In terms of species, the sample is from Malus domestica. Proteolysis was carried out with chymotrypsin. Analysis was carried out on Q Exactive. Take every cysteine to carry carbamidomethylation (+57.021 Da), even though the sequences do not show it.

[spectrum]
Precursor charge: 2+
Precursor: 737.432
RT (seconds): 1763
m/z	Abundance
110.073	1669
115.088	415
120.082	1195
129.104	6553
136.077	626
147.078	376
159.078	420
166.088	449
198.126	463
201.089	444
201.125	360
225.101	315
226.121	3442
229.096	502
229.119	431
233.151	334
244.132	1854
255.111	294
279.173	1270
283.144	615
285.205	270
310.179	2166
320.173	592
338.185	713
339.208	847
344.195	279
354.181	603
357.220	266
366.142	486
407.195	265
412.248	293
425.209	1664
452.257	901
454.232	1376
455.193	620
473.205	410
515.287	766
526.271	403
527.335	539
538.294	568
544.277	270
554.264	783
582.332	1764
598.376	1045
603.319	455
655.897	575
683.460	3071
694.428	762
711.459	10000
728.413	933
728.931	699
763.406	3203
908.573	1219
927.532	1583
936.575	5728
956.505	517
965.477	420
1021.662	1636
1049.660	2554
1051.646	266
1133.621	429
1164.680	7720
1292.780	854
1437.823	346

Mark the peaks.
imm Y at 136.08; internal-PQ-CO at 198.13; internal-EA at 201.09; internal-ID-CO at 201.13; internal-PQ at 226.12; internal-ID at 229.12; internal-DK at 244.13; b2 at 285.21; y2 at 310.18; internal-IPQ at 339.21; internal-IDK at 357.22; y3-H2O at 407.20; y3 at 425.21; internal-PQID at 454.23; b4 at 527.34; y4 at 538.29; internal-PQIDK at 582.33; b5 at 598.38; a6 at 683.46; b6-NH3 at 694.43; b6 at 711.46; precursor-H2O²⁺ at 728.41; precursor-NH3²⁺ at 728.93; y6 at 763.41; a8 at 908.57; b8 at 936.58; a9 at 1021.66; b9 at 1049.66; b10 at 1164.68; b11 at 1292.78

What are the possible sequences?
KRIEAIPQIDKY (0.99)

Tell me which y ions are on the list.
y2, y3, y4 and y6.

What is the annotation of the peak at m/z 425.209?
m/z 425.209 corresponds to y3, i.e. the last 3 residues (DKY), charge 1+.

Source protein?
Glutathione S-transferase class-mu 26 kDa isozyme (P08515, Schistosoma japonicum), residues 181 to 192.

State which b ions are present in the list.
b2, b4, b5, b6, b8, b9, b10 and b11.